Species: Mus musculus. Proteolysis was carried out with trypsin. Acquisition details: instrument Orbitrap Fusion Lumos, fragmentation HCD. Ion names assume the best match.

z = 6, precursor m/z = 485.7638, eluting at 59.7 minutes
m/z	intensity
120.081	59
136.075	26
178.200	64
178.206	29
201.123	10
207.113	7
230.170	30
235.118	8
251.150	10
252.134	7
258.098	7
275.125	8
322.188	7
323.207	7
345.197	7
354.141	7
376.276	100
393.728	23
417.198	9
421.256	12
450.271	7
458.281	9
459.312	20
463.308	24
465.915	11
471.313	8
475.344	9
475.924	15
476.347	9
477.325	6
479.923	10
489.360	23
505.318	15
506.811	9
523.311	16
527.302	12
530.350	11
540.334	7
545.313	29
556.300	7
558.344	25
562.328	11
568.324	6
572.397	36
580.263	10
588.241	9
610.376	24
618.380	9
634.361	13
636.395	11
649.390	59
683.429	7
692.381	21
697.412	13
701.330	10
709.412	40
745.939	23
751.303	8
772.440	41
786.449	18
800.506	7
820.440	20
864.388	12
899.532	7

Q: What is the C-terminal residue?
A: Lysine, written K.

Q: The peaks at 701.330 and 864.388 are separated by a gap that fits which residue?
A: The gap is 163.058, which matches tyrosine (Y), residue mass 163.063.

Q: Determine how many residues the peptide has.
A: Length: 23 residues.

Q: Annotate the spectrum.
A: 376.276 [y1+ +K(+229.16)], 489.360 [y2+ +I], 649.390 [y3+ +C(+57.02)], 786.449 [y4+ +H], 393.728 [y4++], 899.532 [y5+ +L], 450.271 [y5++], 506.811 [y6++ +L], 697.412 [y10++], 745.939 [y11++ +P], 201.123 [b2+ +LS], 701.330 [b6+], 864.388 [b7+ +Y], 562.328 [y7-NH3++], 252.134 [internal PPG], 322.188 [internal ALH], 354.141 [internal HTD], 556.300 [internal PALHH], 120.081 [F immonium], 136.075 [Y immonium], 230.170 [whole tag]

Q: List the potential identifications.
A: LSFHTDYPALHHPPGVQLLHC(+57.02)IK(+229.16) [very high, 99%]